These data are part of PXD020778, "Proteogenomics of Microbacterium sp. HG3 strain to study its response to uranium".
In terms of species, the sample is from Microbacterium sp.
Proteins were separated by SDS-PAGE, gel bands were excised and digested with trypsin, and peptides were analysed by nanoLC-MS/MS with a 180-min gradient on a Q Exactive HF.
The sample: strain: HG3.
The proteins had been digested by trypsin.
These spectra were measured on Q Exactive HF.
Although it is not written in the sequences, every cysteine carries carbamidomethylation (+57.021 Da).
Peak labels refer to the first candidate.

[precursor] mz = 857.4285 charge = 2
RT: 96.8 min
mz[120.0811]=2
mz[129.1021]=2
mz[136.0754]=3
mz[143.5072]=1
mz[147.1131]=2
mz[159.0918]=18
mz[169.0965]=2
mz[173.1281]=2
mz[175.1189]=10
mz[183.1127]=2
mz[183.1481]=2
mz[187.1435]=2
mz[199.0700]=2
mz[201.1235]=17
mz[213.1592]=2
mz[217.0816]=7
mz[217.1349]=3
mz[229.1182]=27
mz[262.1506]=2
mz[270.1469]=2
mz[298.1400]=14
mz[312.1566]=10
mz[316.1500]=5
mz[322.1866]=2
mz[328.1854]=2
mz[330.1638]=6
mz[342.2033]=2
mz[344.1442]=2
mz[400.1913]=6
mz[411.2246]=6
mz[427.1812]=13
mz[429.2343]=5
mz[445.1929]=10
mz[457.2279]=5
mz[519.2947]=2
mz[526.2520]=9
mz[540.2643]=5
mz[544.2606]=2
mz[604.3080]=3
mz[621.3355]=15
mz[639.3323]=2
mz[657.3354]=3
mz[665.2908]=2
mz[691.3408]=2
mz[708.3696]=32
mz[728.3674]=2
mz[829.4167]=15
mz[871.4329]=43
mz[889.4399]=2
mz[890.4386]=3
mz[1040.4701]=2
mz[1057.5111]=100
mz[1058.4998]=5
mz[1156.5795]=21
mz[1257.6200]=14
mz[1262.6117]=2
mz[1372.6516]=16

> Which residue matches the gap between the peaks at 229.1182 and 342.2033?
The peaks are 113.0851 apart, matching leucine or isoleucine (L/I) with residue mass 113.0841.

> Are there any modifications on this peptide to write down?
No, there is none to report.

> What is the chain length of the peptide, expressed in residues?
14 amino acid residues.

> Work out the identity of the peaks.
* 175.1189 = y1 +R
* 322.1866 = y2 +F
* 621.3355 = y5 +PTT
* 708.3696 = y6 +S
* 871.4329 = y7 +Y
* 1057.5111 = y8 +W
* 1156.5795 = y9 +V
* 1257.6200 = y10 +T
* 1372.6516 = y11 +D
* 229.1182 = b2 +ID
* 342.2033 = b3 +I
* 457.2279 = b4 +D
* 604.3080 = y5-NH3
* 691.3408 = y6-NH3
* 1040.4701 = y8-NH3
* 540.2643 = b5-H2O
* 639.3323 = b6-H2O
* 201.1235 = a2
* 429.2343 = a4
* 199.0700 = int. DT-H2O
* 217.0816 = int. DT
* 298.1400 = int. DTV-H2O
* 312.1566 = int. IDT-H2O
* 316.1500 = int. DTV
* 330.1638 = int. IDT
* 344.1442 = int. DID
* 445.1929 = int. DIDT
* 120.0811 = F immonium
* 136.0754 = Y immonium
* 159.0918 = W immonium

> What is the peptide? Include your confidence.
IDIDTVWYSPTTFR, confident, 99%

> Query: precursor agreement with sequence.
The expected m/z is 857.4278, making the error +0.9 ppm.

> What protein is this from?
Gfo/Idh/MocA family oxidoreductase (NMQ05_12830, A0ACD4B366, Microbacterium maritypicum), residues 245 to 258 (shared; other genes: 2).